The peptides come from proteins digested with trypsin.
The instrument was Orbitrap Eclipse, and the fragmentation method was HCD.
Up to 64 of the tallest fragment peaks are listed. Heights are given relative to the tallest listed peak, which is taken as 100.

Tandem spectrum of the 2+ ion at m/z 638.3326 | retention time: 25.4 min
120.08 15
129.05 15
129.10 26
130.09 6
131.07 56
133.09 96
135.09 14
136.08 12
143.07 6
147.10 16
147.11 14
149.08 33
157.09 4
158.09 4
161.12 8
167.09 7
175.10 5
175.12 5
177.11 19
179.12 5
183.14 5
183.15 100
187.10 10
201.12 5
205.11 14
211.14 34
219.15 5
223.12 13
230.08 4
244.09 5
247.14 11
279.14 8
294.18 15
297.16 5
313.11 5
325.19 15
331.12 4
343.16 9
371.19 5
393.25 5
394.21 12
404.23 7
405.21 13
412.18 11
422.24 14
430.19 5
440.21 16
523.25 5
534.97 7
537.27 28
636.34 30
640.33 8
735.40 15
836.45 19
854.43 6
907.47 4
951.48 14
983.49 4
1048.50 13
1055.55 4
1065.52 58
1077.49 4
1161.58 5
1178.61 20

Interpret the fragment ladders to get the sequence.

The precursor at m/z 638.3326, charge 2+, has a neutral mass of 1274.651 Da.

The y series is read from the C-terminus and starts from water plus a proton (19.018):
y1 147.11: +128.09 = K
y2 294.18: +147.07 = F
y3 422.24: +128.06 = Q
y4 537.27: +115.03 = D
y5 636.34: +99.07 = V
y6 735.40: +99.06 = V
y7 836.45: +101.05 = T
y8 951.48: +115.03 = D
y9 1065.52: +114.04 = N
y10 1178.61: +113.09 = L/I
Gap between the last y ion and the whole peptide (MH+): 97.05 = P

The b-ion series, read from the N-terminus, with a start of 1.007 (one proton):
b2 211.14: +210.13 = a gap that fits L/I + P (order open)
b3 325.19: +114.05 = N
b4 440.21: +115.02 = D
b6 640.33: +200.12 = a gap that fits L/I + S, or T + V (order open)
b8 854.43: +214.10 = a gap that fits D + V (order open)
The gap from the last b ion to the whole peptide (MH+, less water) is 403.22, which corresponds to an open gap

With a calculated mass of 1274.651 Da, PLNDTVVDQFK is the matched peptide. These steps cannot tell L from I.

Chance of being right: 99%
Peak identities:
immonium F	120.08
y1-H2O+	129.10
y1-NH3+	130.09
y1+	147.11
a2+	183.15
int(TV)	201.12
b2+	211.14
int(ND)	230.08
int(DQ)	244.09
y2+	294.18
int(NDT-H2O)	313.11
b3+	325.19
int(NDT)	331.12
int(LND)	343.16
y3-H2O+	404.23
y3-NH3+	405.21
y3+	422.24
int(NDTV)	430.19
b4+	440.21
b5-H2O+	523.25
y4+	537.27
y5+	636.34
b6+	640.33
y6+	735.40
y7+	836.45
b8+	854.43
y8+	951.48
y9-NH3+	1048.50
y9+	1065.52
y10-NH3+	1161.58
y10+	1178.61